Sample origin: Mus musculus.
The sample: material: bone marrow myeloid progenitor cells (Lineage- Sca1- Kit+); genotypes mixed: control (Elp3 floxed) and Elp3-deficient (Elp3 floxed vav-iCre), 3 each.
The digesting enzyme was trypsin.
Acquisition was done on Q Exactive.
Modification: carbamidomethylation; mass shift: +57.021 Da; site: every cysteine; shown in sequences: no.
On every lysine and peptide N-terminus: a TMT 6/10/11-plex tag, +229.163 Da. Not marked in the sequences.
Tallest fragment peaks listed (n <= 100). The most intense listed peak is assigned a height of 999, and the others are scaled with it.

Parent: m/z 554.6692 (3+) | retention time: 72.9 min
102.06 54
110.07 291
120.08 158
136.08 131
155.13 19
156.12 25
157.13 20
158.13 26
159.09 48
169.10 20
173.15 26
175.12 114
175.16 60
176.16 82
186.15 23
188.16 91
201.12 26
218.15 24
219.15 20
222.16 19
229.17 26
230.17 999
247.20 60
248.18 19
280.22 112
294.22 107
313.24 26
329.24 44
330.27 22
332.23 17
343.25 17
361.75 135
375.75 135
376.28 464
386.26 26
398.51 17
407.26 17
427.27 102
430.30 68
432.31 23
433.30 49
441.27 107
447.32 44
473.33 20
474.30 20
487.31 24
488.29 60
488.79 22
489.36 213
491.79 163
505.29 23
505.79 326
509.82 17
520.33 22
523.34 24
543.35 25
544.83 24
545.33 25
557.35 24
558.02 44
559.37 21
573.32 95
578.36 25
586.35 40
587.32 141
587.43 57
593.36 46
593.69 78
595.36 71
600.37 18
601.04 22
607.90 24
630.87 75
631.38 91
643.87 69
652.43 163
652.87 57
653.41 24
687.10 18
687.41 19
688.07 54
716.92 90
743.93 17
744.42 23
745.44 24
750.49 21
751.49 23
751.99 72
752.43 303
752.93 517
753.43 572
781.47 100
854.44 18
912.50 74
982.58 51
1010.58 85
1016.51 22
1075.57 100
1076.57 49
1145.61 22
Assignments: 376.28 y(1), 489.36 y(2), 652.43 y(3), 781.47 y(4), 912.50 y(5), 1075.57 y(6), 587.43 b(1), 294.22 b(1)^2+, 750.49 b(2), 375.75 b(2)^2+, 441.27 b(3)^2+, 1010.58 b(4), 505.79 b(4)^2+, 587.32 b(5)^2+, 643.87 b(6)^2+, 982.58 a(4), 102.06 immonium E, 136.08 immonium Y, 230.17 cleaved tag
First choice: KYMEYLK
Posterior probability: 99%
Modifications: only the fixed ones
Formula: C70[13C]12H131N12[15N]3O18S
Theoretical neutral mass: 1660.9831 Da
Error: +1.6 ppm
Explained intensity: 41%
Cleavages seen: 6 of 6
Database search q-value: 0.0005
Protein's organism: Mus musculus
Order not fixed by the main ion series: none